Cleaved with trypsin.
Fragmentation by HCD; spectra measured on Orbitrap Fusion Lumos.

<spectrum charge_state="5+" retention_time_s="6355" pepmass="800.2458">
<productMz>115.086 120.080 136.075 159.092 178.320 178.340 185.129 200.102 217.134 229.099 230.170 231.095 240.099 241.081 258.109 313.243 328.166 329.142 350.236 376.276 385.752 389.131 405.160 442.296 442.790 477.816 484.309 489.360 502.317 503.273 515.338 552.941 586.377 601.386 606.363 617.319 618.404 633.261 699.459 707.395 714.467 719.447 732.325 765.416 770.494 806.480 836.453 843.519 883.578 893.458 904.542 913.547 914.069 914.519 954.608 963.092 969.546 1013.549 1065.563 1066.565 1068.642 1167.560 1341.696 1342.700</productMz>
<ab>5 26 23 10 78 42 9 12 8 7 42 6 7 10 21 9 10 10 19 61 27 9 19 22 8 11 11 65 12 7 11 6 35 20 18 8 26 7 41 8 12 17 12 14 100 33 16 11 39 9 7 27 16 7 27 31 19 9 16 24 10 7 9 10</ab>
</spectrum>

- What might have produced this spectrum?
  (tmt)-TALALAIAQELGSK(tmt)VPFC(cam)PMVGSEVYSTEIK(tmt)
Posterior probability: 99%

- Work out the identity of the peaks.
  770.494 -> b6, 489.360 -> y2, 376.276 -> y1, 230.170 -> tag ion, 699.459 -> b5, 883.578 -> b7, 586.377 -> b4, 806.480 -> y5, 963.092 -> b15^2, 954.608 -> b8, 913.547 -> b14^2, 618.404 -> y3, 120.080 -> imm. F, 136.075 -> imm. Y, 258.109 -> internal QE, 601.386 -> y3-17, 969.546 -> y6, 405.160 -> internal PFC(cam), 719.447 -> y4, 200.102 -> internal AQ, 502.317 -> internal GSK(tmt), 515.338 -> b3, 484.309 -> internal GSK(tmt)-18, 1342.700 -> y10 M+1, 328.166 -> internal PMV, 329.142 -> internal AQE, 1341.696 -> y10, 185.129 -> internal AL, 389.131 -> internal C(cam)PM, 240.099 -> internal QE-18, 904.542 -> b14-18^2, 229.099 -> internal PM, 231.095 -> internal TE

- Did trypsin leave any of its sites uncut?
  Total missed: 1 (after K14).

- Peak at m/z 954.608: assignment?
  It is b8 at m/z 954.608: the first 8 residues (TALALAIA), charge 1+.